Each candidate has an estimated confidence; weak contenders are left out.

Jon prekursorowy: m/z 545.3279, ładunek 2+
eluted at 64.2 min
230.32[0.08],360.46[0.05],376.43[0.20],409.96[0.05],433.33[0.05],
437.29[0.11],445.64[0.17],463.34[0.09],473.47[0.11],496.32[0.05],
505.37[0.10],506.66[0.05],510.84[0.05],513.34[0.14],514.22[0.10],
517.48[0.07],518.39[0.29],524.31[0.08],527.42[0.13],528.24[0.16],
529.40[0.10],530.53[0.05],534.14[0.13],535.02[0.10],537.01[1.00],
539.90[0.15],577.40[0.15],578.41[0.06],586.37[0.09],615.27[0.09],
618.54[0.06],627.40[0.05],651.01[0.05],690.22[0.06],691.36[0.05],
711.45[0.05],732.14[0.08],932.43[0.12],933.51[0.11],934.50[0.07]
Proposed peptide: SIAQLNSK[TMT6plex] 99%
Error: +1.8 ppm
Share of listed intensity explained: 20%
Bond coverage: 5 of 7
Protein: Neprilysin (Mme, Q61391)
Stretches of unproven order: S1-I2, Q4-L5
Labelled peaks: {"y1": 376.43, "y5^2": 409.96, "y6^2": 445.64, "y2": 463.34, "b5-17": 496.32, "b5": 513.34, "y3": 577.40, "y3 13C": 578.41, "b6": 627.40}

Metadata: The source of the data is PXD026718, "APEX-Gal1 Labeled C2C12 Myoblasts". Material from Mus musculus was analysed. The sample: strain: C2C12; material: myoblast cells; treatment: APEX-galectin-1 proximity labeling; extract: streptavidin enrichment of biotinylated proteins. Proteins were subjected to digestion with trypsin. Instrument used: Orbitrap Fusion. Fragmentation used: CID. Fragment m/z values are accurate only to about 0.5.